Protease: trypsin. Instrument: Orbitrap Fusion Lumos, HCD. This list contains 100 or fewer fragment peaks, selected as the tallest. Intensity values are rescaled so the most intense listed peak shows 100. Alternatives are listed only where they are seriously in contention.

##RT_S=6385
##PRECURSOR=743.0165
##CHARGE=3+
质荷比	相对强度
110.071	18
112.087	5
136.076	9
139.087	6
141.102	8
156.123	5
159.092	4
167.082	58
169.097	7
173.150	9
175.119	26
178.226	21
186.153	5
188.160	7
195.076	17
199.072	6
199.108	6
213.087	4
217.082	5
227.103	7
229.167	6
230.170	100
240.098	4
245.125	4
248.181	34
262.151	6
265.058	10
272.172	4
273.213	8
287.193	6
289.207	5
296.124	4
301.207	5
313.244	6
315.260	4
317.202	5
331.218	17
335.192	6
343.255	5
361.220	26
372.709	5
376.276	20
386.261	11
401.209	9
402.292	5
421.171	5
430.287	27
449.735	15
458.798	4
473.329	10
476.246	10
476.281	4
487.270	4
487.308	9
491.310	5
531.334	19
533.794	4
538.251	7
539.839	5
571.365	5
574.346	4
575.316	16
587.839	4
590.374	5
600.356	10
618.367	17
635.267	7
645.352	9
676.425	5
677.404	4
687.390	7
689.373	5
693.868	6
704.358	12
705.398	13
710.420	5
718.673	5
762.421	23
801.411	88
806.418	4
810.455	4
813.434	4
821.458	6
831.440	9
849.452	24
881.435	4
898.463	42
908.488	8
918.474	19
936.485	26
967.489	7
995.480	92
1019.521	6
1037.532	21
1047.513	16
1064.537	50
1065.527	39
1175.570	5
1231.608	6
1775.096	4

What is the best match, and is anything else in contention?
[TMT6plex]-TVTSSGSSEPS[Phospho]PPEVDVSR
Reliability: 99%
Could also be: -

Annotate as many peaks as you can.
mz,ion
112.087,R-17 immonium
175.119,y1
199.072,SE-18 internal
199.108,EP-28 internal
217.082,SE internal
227.103,EP internal
230.170,intact tag
245.125,y2-17
262.151,y2
265.058,PS[Phospho] internal
331.218,b1
361.220,y3
401.209,y7^2
402.292,a2
430.287,b2
449.735,y8^2
476.246,y4
531.334,b3
538.251,PPEVD internal
575.316,y5
590.374,a4
600.356,b4-18
618.367,b4
677.404,a5
687.390,b5-18
704.358,y6
705.398,b5
762.421,b6
801.411,y7
821.458,a7
831.440,b7-18
849.452,b7
881.435,y8-17
898.463,y8
908.488,a8
918.474,b8-18
936.485,b8
967.489,y9-98
1037.532,a9
1047.513,b9-18
1064.537,y10-98
1065.527,b9
1231.608,b11-98